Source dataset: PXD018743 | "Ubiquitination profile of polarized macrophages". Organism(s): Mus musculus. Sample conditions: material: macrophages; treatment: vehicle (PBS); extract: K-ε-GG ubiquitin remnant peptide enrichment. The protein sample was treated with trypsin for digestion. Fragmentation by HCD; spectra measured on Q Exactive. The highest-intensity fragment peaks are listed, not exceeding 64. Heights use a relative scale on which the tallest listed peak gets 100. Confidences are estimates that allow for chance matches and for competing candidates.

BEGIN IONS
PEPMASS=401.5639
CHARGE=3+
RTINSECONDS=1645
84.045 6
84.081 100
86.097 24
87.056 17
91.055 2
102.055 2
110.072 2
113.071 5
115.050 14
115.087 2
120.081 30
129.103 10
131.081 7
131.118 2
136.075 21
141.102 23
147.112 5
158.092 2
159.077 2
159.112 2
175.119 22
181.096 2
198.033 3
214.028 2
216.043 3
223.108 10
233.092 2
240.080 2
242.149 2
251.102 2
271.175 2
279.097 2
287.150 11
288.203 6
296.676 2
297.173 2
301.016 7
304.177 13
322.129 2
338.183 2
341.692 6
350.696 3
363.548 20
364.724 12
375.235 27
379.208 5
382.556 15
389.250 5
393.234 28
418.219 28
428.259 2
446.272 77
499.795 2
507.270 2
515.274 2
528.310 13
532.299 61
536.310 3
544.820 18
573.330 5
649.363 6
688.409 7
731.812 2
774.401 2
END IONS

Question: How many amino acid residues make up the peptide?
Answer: The peptide is 9 residues long.

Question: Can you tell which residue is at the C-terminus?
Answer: Arginine, R.

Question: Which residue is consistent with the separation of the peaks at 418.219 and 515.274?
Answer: The gap amounts to 97.055; the matching residue is proline (P) at residue mass 97.053.

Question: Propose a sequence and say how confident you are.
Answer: FRNPK[+114.0429]ASLR
Conf.: confident

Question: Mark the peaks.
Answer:
* 175.119 = y1
* 288.203 = y2
* 375.235 = y3
* 446.272 = y4
* 688.409 = y5
* 393.234 = y6²⁺
* 528.310 = y8²⁺
* 304.177 = b2
* 418.219 = b3
* 515.274 = b4
* 379.208 = b5²⁺
* 158.092 = y1-NH3
* 271.175 = y2-NH3
* 428.259 = y4-H2O
* 287.150 = b2-NH3
* 131.081 = int AS-CO
* 159.077 = int AS
* 86.097 = Imm-L/I
* 87.056 = Imm-N
* 120.081 = Imm-F

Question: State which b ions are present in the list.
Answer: b2, b3, b4 and b5.

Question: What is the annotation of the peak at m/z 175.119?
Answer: mz=175.119; ion=y1; description=the last residue (R), charge 1+